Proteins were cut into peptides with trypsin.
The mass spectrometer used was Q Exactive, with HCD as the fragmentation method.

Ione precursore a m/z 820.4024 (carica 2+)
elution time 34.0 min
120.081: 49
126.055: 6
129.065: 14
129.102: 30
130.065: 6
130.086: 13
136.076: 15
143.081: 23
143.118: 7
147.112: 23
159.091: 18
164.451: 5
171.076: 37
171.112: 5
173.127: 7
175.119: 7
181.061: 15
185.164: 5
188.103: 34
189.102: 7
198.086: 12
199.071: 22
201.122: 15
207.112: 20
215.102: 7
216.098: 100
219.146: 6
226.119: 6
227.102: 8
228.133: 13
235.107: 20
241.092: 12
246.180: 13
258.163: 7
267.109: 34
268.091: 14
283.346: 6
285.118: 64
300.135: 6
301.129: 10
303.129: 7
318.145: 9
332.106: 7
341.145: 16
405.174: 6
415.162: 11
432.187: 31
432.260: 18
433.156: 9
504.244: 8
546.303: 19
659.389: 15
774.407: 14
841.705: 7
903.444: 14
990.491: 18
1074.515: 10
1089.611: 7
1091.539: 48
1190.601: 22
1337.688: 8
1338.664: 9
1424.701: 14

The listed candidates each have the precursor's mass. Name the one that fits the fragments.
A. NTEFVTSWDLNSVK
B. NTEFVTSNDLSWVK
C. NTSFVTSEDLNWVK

Option C, NTSFVTSEDLNWVK. Compare the matched b and y ions: 4 for A, 5 for B and 12 for C.

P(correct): 99%
Ion assignments: 120.081 (imm F), 129.102 (y1-H2O), 130.086 (y1-NH3), 147.112 (y1), 159.091 (imm W), 173.127 (internal-VT-CO), 188.103 (a2), 198.086 (b2-H2O), 199.071 (b2-NH3), 201.122 (internal-VT), 207.112 (internal-SF-CO), 216.098 (b2), 228.133 (internal-LN), 235.107 (internal-SF), 246.180 (y2), 285.118 (b3-H2O), 301.129 (internal-NW), 303.129 (b3), 332.106 (internal-SED), 432.187 (b4-H2O), 432.260 (y3), 433.156 (internal-TSED), 546.303 (y4), 659.389 (y5), 774.407 (y6), 990.491 (y8), 1074.515 (y9-NH3), 1091.539 (y9), 1190.601 (y10), 1424.701 (y12)